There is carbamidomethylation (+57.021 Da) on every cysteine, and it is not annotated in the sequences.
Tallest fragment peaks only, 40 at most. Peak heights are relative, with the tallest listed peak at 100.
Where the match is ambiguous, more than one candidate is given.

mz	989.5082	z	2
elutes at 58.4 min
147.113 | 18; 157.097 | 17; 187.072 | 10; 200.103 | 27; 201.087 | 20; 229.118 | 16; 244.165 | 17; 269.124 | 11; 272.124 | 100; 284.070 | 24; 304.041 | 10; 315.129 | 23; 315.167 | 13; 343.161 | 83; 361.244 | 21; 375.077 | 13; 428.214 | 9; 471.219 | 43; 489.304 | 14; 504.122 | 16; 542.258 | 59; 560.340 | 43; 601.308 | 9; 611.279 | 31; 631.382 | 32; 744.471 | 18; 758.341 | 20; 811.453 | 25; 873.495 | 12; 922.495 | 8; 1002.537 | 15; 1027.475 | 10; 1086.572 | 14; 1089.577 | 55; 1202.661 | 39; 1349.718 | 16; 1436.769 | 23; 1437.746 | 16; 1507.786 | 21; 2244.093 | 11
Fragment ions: y1 (147.113) | y3 (361.244) | y4 (489.304) | y5 (560.340) | y6 (631.382) | y8 (873.495) | y9 (1002.537) | y10 (1089.577) | y11 (1202.661) | y12 (1349.718) | y13 (1436.769) | y14 (1507.786) | b1 (157.097) | b2 (272.124) | b3 (343.161) | b4 (471.219) | b5 (542.258) | b6-H2O (611.279) | b7-H2O (758.341) | a3 (315.167) | int(DA) (187.072) | int(AQ) (200.103) | int(DAQ) (315.129)
Best match: (+43.01)-LDAQASFLSEELAAQTIK
Confidence in the match: highly likely, 90%
Theoretical neutral mass: 1977.0055 Da | From protein: Inter-alpha-trypsin inhibitor heavy chain H1 (Itih1, Q61702) | Position in protein: 202-219

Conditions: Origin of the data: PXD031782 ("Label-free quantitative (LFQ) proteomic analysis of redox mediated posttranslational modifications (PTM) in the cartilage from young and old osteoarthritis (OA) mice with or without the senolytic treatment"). The sample comes from Mus musculus. Conditions of this sample: strain: C57BL/6; material: knee joint cartilage; health: osteoarthritis (anterior cruciate ligament transection). Proteolytic enzyme: trypsin. Tandem mass spectra were obtained on Q Exactive HF.